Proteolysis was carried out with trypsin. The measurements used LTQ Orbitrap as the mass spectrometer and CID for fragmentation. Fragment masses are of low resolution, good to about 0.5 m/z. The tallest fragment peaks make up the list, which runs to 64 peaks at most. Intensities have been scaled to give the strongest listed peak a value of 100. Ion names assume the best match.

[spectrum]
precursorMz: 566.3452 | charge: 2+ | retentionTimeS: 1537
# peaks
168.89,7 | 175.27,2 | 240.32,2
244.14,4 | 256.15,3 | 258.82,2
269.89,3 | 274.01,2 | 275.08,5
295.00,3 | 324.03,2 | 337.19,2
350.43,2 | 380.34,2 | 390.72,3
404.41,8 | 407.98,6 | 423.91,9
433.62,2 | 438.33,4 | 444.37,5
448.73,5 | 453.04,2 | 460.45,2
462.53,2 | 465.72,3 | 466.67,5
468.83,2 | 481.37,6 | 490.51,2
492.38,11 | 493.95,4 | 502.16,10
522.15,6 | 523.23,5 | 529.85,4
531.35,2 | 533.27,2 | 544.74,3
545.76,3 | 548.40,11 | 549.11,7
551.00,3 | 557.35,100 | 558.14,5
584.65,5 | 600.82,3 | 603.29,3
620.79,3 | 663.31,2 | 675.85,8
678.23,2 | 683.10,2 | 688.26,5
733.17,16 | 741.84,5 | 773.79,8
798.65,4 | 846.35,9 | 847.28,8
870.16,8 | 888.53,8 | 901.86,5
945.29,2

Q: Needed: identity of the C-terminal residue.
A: Lysine (K)

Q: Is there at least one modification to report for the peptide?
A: No modifications to list.

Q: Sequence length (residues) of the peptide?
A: Peptide length = 10 residues.

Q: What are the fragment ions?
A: 244.14 y2 +PK, 492.38 y4 +TF, 846.35 y7 +ILK, 423.91 y7^2, 502.16 y9^2 +GV, 888.53 b8, 557.35 precursor-H2O^2

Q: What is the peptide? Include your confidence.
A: EGVILKTFPK, 99%